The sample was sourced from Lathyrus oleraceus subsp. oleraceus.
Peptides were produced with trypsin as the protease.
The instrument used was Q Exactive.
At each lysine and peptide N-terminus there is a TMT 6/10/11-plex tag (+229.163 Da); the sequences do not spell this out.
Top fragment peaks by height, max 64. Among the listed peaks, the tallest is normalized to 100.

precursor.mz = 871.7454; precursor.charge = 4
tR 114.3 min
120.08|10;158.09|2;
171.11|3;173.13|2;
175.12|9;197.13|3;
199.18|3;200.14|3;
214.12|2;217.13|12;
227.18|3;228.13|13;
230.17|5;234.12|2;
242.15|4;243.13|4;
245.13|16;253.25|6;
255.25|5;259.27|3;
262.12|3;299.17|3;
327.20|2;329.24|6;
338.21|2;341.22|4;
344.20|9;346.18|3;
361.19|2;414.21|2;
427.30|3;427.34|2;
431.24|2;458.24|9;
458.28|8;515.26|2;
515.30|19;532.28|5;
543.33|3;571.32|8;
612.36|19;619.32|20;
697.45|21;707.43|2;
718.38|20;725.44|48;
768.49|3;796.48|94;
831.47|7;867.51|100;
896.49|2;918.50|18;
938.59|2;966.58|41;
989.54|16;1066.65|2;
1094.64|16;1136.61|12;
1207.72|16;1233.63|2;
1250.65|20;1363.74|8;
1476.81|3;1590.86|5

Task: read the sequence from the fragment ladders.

From precursor m/z 871.7454 and charge 4+, the neutral mass comes to 3482.952 Da.

y series, read from the C-terminus, starting from water plus a proton (19.018):
y1 175.12: +156.10 = R
y ion 431.24: +256.12 = tentatively Q + Q
y ion 532.28: +101.04 = T
y ion 619.32: +87.04 = S
y ion 718.38: +99.06 = V
y ion 831.47: +113.09 = L/I
y ion 918.50: +87.03 = S
y ion 989.54: +71.04 = A
y ion 1136.61: +147.07 = F
y ion 1250.65: +114.04 = N
y ion 1363.74: +113.09 = L/I
y ion 1476.81: +113.07 = L/I
y ion 1590.86: +114.05 = N
Subtract the last y ion from the whole peptide (MH+): 1893.10 = a gap of unknown composition

b ladder as read from the N-terminus, with a proton (1.007) as the base:
b1 329.24: +328.23 = V with the terminal +229.16
b2 458.28: +129.04 = E
b3 515.30: +57.02 = G
b4 612.36: +97.06 = P
b5 725.44: +113.08 = L/I
b6 796.48: +71.04 = A
b7 867.51: +71.03 = A
b8 966.58: +99.07 = V
b9 1094.64: +128.06 = Q
b10 1207.72: +113.08 = L/I

b 1207.72 plus y 1590.86 differs from the neutral mass plus two protons by 686.39 = a gap of unknown composition

Putting the steps together: VEGPLAAVQL<gap 686.39>NLLNFASLVST<gap 256.12>R. This is not a full sequence. Each L may be isoleucine.

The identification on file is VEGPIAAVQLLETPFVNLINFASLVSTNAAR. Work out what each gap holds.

- LETPFV: calculated 686.364, observed 686.39
- NAA: calculated 256.117, observed 256.12
Total: 3482.934 Da calculated, 3482.952 Da from the precursor.

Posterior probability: 99%
Labelled peaks: 120.08 = immonium F; 158.09 = y1-17; 171.11 = int(AV); 175.12 = y1; 199.18 = int(LL-28); 200.14 = int(VQ-28); 214.12 = int(VN); 217.13 = int(PF-28); 227.18 = int(LL); 228.13 = int(VQ); 230.17 = cleaved tag; 234.12 = int(NF-28); 242.15 = int(QL); 243.13 = int(LE); 245.13 = int(PF); 262.12 = int(NF); 299.17 = int(AVQ); 327.20 = int(VNL); 329.24 = b1; 341.22 = int(VQL); 344.20 = int(PFV); 346.18 = int(TPF); 361.19 = int(FVN); 414.21 = y4-17; 431.24 = y4; 458.24 = int(PFVN); 458.28 = b2; 515.30 = b3; 532.28 = y5; 571.32 = int(PFVNL); 612.36 = b4; 619.32 = y6; 697.45 = a5; 707.43 = b5-18; 718.38 = y7; 725.44 = b5; 768.49 = a6; 796.48 = b6; 831.47 = y8; 867.51 = b7; 918.50 = y9; 938.59 = a8; 966.58 = b8; 989.54 = y10; 1066.65 = a9; 1094.64 = b9; 1136.61 = y11; 1207.72 = b10; 1233.63 = y12-17; 1250.65 = y12; 1363.74 = y13; 1476.81 = y14; 1590.86 = y15